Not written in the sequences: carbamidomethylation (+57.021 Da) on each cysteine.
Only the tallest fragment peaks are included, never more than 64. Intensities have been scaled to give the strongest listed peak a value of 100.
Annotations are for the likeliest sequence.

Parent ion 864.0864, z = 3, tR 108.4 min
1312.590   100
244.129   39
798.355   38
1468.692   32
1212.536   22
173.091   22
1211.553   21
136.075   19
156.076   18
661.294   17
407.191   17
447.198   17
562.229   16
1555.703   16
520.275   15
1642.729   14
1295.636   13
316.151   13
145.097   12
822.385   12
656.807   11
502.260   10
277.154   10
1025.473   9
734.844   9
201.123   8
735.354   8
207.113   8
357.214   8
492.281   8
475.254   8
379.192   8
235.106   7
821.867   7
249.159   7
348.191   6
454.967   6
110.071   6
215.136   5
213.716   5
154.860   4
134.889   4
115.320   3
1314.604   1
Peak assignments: 110.071: immonium H; 136.075: immonium Y; 145.097: a2; 156.076: y1; 173.091: b2; 201.123: int. LS; 207.113: int. AY-CO; 235.106: int. AY; 244.129: b3; 249.159: int. YL-CO; 277.154: int. YL; 316.151: int. LSD; 348.191: int. AYL; 407.191: b4; 447.198: y4; 492.281: a5; 502.260: b5-H2O; 520.275: b5; 562.229: y5; 656.807: y12^2; 661.294: y6; 734.844: y14^2; 798.355: y7; 821.867: y16^2; 1025.473: y9; 1211.553: y11; 1312.590: y12; 1468.692: y14; 1555.703: y15; 1642.729: y16
First choice: TAAYLLSDLSSGVTGENIHVDSGFH, near certain
Chemical formula: C113H172N30O40 | Monoisotopic mass: 2589.2347 Da | Precursor error: +1.0 ppm | Cleavages seen: 15 of 24 | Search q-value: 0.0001 | Neutral mass: 2589.237 Da | Residues whose order the peaks leave open: T1-A2, L6-L9, G12-V13, G15-E16, N17-I18, S22-F24

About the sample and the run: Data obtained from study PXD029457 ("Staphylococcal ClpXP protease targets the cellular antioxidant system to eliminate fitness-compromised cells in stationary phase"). Biological source: Staphylococcus aureus. Protease for the digest: trypsin. Source instrument: Orbitrap Fusion Lumos.